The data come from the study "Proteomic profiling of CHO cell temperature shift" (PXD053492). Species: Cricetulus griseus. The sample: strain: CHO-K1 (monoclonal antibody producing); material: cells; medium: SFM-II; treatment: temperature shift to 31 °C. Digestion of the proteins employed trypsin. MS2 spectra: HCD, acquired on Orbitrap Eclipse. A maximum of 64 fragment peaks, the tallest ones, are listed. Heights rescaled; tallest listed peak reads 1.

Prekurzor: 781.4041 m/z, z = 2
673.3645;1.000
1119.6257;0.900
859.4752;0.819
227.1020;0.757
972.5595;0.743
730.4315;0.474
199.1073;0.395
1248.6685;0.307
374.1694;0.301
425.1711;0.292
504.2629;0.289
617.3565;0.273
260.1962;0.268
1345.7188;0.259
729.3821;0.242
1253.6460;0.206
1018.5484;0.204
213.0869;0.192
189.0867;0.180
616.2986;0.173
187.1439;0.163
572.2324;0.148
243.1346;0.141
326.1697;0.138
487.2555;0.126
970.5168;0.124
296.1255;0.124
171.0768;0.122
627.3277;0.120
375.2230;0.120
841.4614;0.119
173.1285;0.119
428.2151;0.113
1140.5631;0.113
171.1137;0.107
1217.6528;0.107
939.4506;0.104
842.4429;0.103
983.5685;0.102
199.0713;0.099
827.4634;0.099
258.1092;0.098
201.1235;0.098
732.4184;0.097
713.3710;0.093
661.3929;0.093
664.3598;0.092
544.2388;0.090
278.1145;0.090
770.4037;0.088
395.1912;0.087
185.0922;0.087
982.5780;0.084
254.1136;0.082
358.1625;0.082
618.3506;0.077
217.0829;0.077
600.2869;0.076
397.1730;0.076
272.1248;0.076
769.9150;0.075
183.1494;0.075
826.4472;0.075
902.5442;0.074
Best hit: ESPEFLELIEDLK
How sure: 0.99
Close rivals: -
Formula: C71H112N14O25 | Error: +0.9 ppm | Explained intensity: 66% | Cleavages seen: 9 of 12 | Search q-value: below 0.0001 | Residues the ladder does not order: E1-S2, L12-K13
Peak assignments: 185.0922 internal-SP, 189.0867 a2, 199.0713 b2-H2O, 199.1073 internal-PE-CO, 217.0829 b2, 227.1020 internal-PE, 243.1346 internal-LE, 260.1962 y2, 296.1255 b3-H2O, 358.1625 internal-IED, 374.1694 internal-PEF, 375.2230 y3, 487.2555 internal-PEFL, 504.2629 y4, 572.2324 b5-H2O, 616.2986 internal-PEFLE, 664.3598 y11-H2O++, 673.3645 y11++, 729.3821 internal-PEFLEL, 730.4315 y6, 841.4614 y7-H2O, 842.4429 y7-NH3, 859.4752 y7, 972.5595 y8, 1119.6257 y9, 1248.6685 y10, 1345.7188 y11